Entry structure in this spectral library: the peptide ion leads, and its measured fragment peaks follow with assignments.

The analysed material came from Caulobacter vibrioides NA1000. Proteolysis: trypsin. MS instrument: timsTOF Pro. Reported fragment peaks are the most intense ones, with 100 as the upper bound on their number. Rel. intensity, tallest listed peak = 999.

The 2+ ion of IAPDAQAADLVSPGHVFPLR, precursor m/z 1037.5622
    284.126, 19 "internal-APD"
    327.192, 11
    385.258, 31 "y3"
    387.260, 12
    412.187, 13
    488.238, 12
    523.291, 10
    526.267, 13
    532.322, 22 "y4"
    554.263, 20
    596.305, 14 "b6"
    631.393, 13 "y5"
    667.342, 28 "b7"
    669.271, 18
    669.289, 19
    738.372, 16 "b8"
    739.379, 21
    782.371, 15
    853.402, 25 "b9"
    863.419, 12
    882.438, 12
    922.526, 37 "y8"
    924.532, 15
    927.972, 11
    945.503, 79 "y18^2"
    947.522, 19
    952.483, 10
    966.489, 30 "b10"
    981.501, 16
    1009.554, 97 "y9"
    1023.051, 10
    1028.551, 17 "precursor-18^2"
    1040.070, 24
    1065.546, 22 "b11"
    1108.622, 40 "y10"
    1221.717, 34 "y11"
    1337.734, 10
    1407.771, 11 "y13"
    1889.999, 167 "y18"
    2074.109, 999 "precursor"
Est. probability: 99%

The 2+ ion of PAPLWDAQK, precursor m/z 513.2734
    211.115, 12
    233.087, 10
    258.141, 15 "y2-17"
    259.149, 11
    263.138, 10
    272.176, 10 "internal-LW-28"
    282.178, 17 "internal-APL"
    285.088, 13
    289.171, 13
    300.170, 15 "internal-LW"
    302.110, 36 "internal-WD"
    320.163, 10
    329.178, 11 "y3-17"
    346.206, 61 "y3"
    356.117, 20
    369.229, 13
    373.152, 26 "internal-WDA"
    379.235, 16 "b4"
    380.231, 12
    383.194, 11
    384.220, 17
    389.211, 12
    394.207, 10
    397.215, 56
    415.198, 17 "internal-LWD"
    416.208, 12
    428.729, 14
    440.259, 36
    444.206, 28 "y4-17"
    461.232, 103 "y4"
    462.892, 11
    463.241, 16
    466.244, 16
    468.250, 12
    484.184, 18
    484.242, 11
    501.211, 18 "internal-WDAQ"
    502.212, 19
    504.240, 14
    508.251, 18
    537.288, 13
    555.289, 15
    566.316, 12
    569.298, 17
    583.284, 113 "internal-PLWDA"
    590.299, 12
    595.274, 14
    600.311, 35
    603.315, 20
    614.292, 17
    617.325, 68
    627.309, 10
    630.287, 42 "y5-17"
    634.352, 20
    647.313, 448 "y5"
    649.331, 18
    649.849, 46
    655.359, 10
    681.344, 25
    683.354, 30
    684.331, 93
    693.339, 17
    702.374, 39
    711.347, 88 "internal-PLWDAQ"
    729.351, 14
    730.395, 16
    743.371, 17 "y6-17"
    751.376, 12 "b7"
    760.396, 205 "y6"
    760.407, 22
    765.397, 32
    782.378, 17
    787.447, 11
    797.418, 25
    816.418, 37
    839.431, 24 "y7-18"
    857.404, 10
    857.452, 999 "y7"
    858.482, 19
    884.448, 25
    910.496, 16
    915.489, 20
    928.485, 206 "y8"
    940.493, 10
Est. probability: 99%

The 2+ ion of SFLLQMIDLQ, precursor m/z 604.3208
    201.119, 296
    207.112, 200 "a2"
    224.144, 204
    235.108, 584 "b2"
    242.131, 274
    242.145, 192
    260.159, 896 "y2"
    261.110, 355
    303.164, 218
    312.178, 255
    328.129, 192
    328.169, 244
    342.201, 181 "internal-IDL"
    348.192, 459 "b3"
    351.197, 178
    356.234, 381
    356.688, 292
    373.186, 326
    381.194, 366
    383.160, 385
    389.216, 226
    413.219, 215
    431.186, 170
    432.223, 170
    433.274, 192
    437.102, 185
    443.246, 170
    446.703, 222
    449.267, 196
    453.243, 200
    456.570, 274
    459.173, 196
    461.231, 207
    461.275, 873 "b4"
    464.147, 448
    470.212, 222
    470.247, 200
    470.260, 196 "y4-18"
    471.191, 263
    473.241, 426 "internal-MIDL"
    476.253, 196
    478.292, 266
    479.245, 215
    487.275, 999
    489.737, 215
    500.300, 307
    502.300, 300 "internal-FLLQ"
    505.200, 163
    514.263, 244
    518.315, 244
    519.299, 318
    531.704, 285
    543.329, 307
    545.333, 248
    554.335, 178
    555.327, 170
    561.332, 274
    571.314, 637
    574.366, 200
    577.289, 196
    578.282, 185
    583.293, 181
    584.330, 244
    592.327, 407
    599.378, 204
    601.310, 274
    602.297, 659
    616.275, 207
    619.311, 292 "y5"
    622.292, 189
    633.331, 181
    638.666, 218
    642.277, 274
    671.367, 178
    676.390, 163
    679.355, 211
    686.339, 240
    694.483, 170
    702.355, 725
    712.430, 215
    720.373, 918 "b6"
    745.365, 207
    747.369, 240 "y6"
    749.253, 189
    750.363, 181
    758.431, 181
    801.427, 170
    803.433, 222
    815.453, 166 "b7-18"
    816.459, 333
    833.458, 400 "b7"
    834.465, 969
    857.471, 196
    868.366, 170
    930.477, 166 "b8-18"
    948.489, 474 "b8"
    973.548, 281
    1061.568, 370 "b9"
    1093.547, 181
    1177.656, 921
Est. probability: 99%

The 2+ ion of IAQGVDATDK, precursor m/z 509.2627
    202.156, 30
    212.103, 31
    239.114, 46
    248.071, 38
    258.128, 30
    262.753, 35
    267.112, 62
    267.120, 35
    269.127, 45
    286.627, 65
    287.133, 40
    322.151, 150
    324.661, 43 "y6^2"
    343.159, 74 "internal-GVDA"
    347.087, 36
    351.173, 47
    357.689, 50
    361.242, 29
    363.186, 147 "y3"
    370.211, 35 "b4"
    371.685, 48
    382.175, 116
    383.129, 45
    383.154, 103
    388.198, 113
    388.586, 35
    393.220, 90
    401.182, 33
    408.196, 224 "y8-18^2"
    408.684, 51 "y8-17^2"
    412.216, 42
    415.211, 35
    416.218, 93 "y4-18"
    434.225, 217 "y4"
    435.197, 71
    436.230, 60
    437.242, 43
    444.710, 35
    446.201, 35
    450.705, 39
    457.742, 30
    461.293, 30
    473.718, 33
    474.246, 34
    488.221, 31
    493.744, 53
    499.680, 42
    502.751, 288
    504.256, 40
    521.280, 161
    549.249, 412 "y5"
    555.239, 64
    559.249, 92
    569.311, 42
    572.249, 40
    578.305, 228
    599.350, 74
    612.418, 341
    617.341, 61
    617.789, 31
    631.345, 42
    634.284, 40
    646.307, 40
    648.275, 33
    648.321, 142 "y6"
    653.272, 33
    679.352, 57
    687.327, 36 "y7-18"
    705.338, 999 "y7"
    718.370, 30
    719.349, 30
    727.444, 182
    729.378, 33
    736.374, 78
    742.369, 61
    746.345, 38
    747.366, 42
    758.333, 85
    762.411, 67
    763.356, 42
    775.392, 30
    793.393, 217
    799.366, 71
    815.388, 72 "y8-18"
    815.410, 145
    816.375, 576 "y8-17"
    833.400, 481 "y8"
    846.430, 46
    860.396, 31
    869.401, 108
    888.417, 48
    890.506, 269
    892.392, 43
    894.444, 105
    904.435, 453 "y9"
    915.409, 34
    941.436, 105
    986.451, 100
    1017.468, 94
    1018.609, 410
Est. probability: 99%